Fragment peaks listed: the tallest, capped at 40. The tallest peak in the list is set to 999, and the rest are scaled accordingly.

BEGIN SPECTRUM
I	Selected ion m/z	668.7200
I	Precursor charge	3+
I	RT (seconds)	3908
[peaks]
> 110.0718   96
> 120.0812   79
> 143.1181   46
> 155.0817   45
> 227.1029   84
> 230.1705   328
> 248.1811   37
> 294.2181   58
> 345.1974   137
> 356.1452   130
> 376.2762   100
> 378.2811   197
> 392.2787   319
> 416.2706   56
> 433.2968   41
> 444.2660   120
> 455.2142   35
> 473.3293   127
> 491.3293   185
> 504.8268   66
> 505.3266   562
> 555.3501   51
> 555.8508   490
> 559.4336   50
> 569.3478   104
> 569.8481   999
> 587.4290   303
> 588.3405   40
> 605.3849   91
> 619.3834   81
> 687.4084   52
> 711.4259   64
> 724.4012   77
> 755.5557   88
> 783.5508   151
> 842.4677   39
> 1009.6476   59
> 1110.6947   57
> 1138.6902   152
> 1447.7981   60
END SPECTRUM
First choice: (tmt)-DVLPGMLGFSERPK(tmt)
Confidence in the match: 90%
Chemical formula: C85[13C]8H152N20[15N]2O24S | Backbone bonds with an ion: 7 of 13 | Protein match: Xin actin-binding repeat-containing protein 2 (Xirp2, Q4U4S6) | Protein positions: 1719-1732 | Species: Mus musculus
Identified fragments:
120.0812,imm. F
230.1705,cleaved tag
345.1974,b1+
376.2762,y1+
416.2706,a2+
444.2660,b2+
473.3293,y2+
711.4259,b5+
724.4012,y11++
842.4677,b6+
1447.7981,y11+

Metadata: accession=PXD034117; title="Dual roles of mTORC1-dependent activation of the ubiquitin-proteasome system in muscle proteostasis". The sample derives from Mus musculus. Sample conditions: material: skeletal muscle. The peptides result from digestion with trypsin. Spectra from Q Exactive HF.